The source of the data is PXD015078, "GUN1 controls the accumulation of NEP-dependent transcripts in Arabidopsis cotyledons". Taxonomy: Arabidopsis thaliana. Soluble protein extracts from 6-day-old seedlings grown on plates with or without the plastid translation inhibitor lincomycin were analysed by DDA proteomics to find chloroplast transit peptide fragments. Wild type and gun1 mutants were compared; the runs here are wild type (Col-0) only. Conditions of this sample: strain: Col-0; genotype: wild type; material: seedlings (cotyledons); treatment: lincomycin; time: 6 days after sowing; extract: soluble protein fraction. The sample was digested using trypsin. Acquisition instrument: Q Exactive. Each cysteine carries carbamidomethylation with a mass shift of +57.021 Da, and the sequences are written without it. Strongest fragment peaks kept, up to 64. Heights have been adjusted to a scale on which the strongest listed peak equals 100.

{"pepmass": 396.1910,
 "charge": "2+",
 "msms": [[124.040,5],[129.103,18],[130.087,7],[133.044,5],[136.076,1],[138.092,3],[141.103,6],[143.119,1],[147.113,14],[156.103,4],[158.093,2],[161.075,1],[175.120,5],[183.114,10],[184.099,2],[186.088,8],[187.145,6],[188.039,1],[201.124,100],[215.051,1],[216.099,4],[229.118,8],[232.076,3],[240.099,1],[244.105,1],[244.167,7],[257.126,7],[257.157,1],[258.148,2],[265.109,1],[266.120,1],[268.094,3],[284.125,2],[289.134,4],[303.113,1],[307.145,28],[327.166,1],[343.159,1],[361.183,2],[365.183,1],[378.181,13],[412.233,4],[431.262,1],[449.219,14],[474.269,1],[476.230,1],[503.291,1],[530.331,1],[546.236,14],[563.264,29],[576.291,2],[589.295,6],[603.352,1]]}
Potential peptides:
#1 DLNAACK | confident
Calculated monoisotopic mass: 790.3643 Da | Mass error: +3.9 ppm | Share of listed intensity explained: 75% | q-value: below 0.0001 | Order not fixed by the main ion series: D1-L2
Fragment matches: 129.103 -> y_1-H2O, 130.087 -> y_1-NH3, 133.044 -> imm C(cam), 147.113 -> y_1, 158.093 -> int NA-CO, 186.088 -> int NA, 201.124 -> a_2, 229.118 -> b_2, 232.076 -> int AC, 257.126 -> int NAA, 289.134 -> y_2-H2O, 303.113 -> int AAC, 307.145 -> y_2, 343.159 -> b_3, 378.181 -> y_3, 449.219 -> y_4, 546.236 -> y_5-NH3, 563.264 -> y_5